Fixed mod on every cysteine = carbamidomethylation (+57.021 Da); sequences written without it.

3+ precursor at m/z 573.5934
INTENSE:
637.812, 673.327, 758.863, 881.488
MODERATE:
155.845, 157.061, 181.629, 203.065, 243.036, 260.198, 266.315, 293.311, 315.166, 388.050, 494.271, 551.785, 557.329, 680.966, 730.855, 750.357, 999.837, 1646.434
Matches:
  SDGNAGDDNLREVNSR	strong
Calculated mass: 1717.7616 Da; Precursor mass error: -1.9 ppm; Explained intensity: 57%; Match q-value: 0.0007; Protein match: Vacuolar lysine transporter YPQ1 (YPQ1, Q12010); Location: 147-162; Neutral mass: 1717.758 Da; Peptide ends: one end was not made by the enzyme; Order not shown by the fragments: S1-D2, G3-N4, G6-D7, N9-R16
What each peak is: 637.812 is y11^2, 673.327 is y12^2, 758.863 is y14^2, 750.357 is y14-17^2, 551.785 is y9^2, 203.065 is b2, 494.271 is y8^2

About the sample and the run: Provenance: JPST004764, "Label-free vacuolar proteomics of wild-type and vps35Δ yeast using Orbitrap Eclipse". Sample source (organism): Saccharomyces cerevisiae. Sample details: strain: BY4741; material: isolated vacuoles; genotype: vps35 deletion; time: stationary phase. Digest: trypsin. Spectra were acquired by HCD fragmentation; the instrument was Orbitrap Eclipse.